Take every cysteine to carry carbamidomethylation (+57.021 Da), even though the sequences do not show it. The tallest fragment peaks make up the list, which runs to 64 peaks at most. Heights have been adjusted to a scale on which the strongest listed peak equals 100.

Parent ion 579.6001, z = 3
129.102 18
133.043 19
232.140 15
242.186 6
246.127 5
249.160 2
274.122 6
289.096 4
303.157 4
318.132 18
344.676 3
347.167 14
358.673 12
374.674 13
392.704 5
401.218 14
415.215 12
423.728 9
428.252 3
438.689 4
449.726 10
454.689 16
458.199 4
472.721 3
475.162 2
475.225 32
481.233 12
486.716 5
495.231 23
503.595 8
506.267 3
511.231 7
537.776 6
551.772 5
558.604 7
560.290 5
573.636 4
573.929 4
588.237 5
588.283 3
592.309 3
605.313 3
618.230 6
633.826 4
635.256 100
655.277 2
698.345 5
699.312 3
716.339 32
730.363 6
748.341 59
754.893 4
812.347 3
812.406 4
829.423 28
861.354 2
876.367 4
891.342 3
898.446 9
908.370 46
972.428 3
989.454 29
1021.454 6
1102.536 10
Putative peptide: IKADCQLCICQDGR (99%)
Mods: only the fixed ones
Chemical formula: C68H117N23O24S3
Calculated mass: 1735.7804 Da
Mass error: -1.1 ppm
Bond coverage: 11 of 13
Precursor neutral mass: 1735.778 Da
Residues whose order the peaks leave open: A3-D4, G13-R14
Peak assignments: y5 635.256; y6 748.341; y7 908.370; b6 716.339; y4 475.225; b8 989.454; b7 829.423; b8++ 495.231; immonium C(cam) 133.043; y5++ 318.132; y7++ 454.689; y2 232.140; y3 347.167; y6++ 374.674; b6++ 358.673; b7++ 415.215; b9 1102.536; y8++ 511.231; y5-NH3 618.230; internal LC 274.122; b2 242.186; y8 1021.454; a5 560.290; b9++ 551.772; internal LC-CO 246.127; b8-NH3++ 486.716; y4-NH3 458.199; precursor-NH3+++ 573.929; internal CQ 289.096; b4 428.252; y13++ 812.347; b6-NH3 699.312; b5 588.283; b8-NH3 972.428; y7-NH3 891.342; y10++ 655.277; internal ADCQ 475.162

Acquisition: Conditions of this sample: run type: standard. Fragmented by HCD. These are synthetic peptides, not a digest.